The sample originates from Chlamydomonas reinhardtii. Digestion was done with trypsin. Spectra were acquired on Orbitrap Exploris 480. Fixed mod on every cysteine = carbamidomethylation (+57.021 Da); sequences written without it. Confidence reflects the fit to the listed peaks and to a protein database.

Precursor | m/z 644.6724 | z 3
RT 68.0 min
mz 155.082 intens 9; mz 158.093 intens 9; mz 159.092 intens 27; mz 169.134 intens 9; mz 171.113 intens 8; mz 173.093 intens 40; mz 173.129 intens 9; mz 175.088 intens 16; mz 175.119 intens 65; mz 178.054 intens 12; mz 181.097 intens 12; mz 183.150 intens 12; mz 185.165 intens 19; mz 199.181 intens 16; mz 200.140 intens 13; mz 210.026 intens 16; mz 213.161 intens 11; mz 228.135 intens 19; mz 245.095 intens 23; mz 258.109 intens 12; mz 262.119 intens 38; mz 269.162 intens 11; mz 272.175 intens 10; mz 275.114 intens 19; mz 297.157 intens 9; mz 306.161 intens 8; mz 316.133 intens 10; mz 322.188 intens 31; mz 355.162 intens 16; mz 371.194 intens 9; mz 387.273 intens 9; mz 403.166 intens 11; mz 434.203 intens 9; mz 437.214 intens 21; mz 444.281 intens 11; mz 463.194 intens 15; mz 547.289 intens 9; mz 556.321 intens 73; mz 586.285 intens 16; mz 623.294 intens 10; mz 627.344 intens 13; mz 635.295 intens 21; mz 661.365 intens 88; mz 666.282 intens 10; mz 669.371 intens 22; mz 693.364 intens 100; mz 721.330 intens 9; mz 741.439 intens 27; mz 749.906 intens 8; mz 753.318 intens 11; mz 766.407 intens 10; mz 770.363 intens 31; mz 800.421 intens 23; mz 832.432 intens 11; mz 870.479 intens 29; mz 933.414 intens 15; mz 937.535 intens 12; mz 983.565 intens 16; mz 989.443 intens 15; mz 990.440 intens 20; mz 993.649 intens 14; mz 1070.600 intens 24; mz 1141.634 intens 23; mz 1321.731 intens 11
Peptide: TAFNLPM[Oxidation]ASLEGKPGVAGR
Probability correct: 0.99
Modifications: oxidation on M7 | Calculated mass: 1930.9935 Da | Mass error: +1.0 ppm | Intensity explained: 46% | Backbone bonds with an ion: 10 of 18 | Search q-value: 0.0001 | From protein: Cytochrome c biogenesis protein CCS1, chloroplastic (CCS1, Q8GTZ9) | Protein positions: 434-452 | Protein's organism: Chlamydomonas reinhardtii
Labelled peaks: 155.082 -> b2-H2O | 158.093 -> y1-NH3 | 173.093 -> b2 | 175.119 -> y1 | 228.135 -> int. GVA | 316.133 -> int. PM[Oxidation]A | 403.166 -> int. PM[Oxidation]AS | 434.203 -> b4 | 547.289 -> b5 | 556.321 -> y6 | 661.365 -> y14-CH4SO²⁺ | 693.364 -> y14²⁺ | 741.439 -> y8 | 749.906 -> y15²⁺ | 870.479 -> y9 | 983.565 -> y10 | 1070.600 -> y11 | 1141.634 -> y12 | 1321.731 -> y14-CH4SO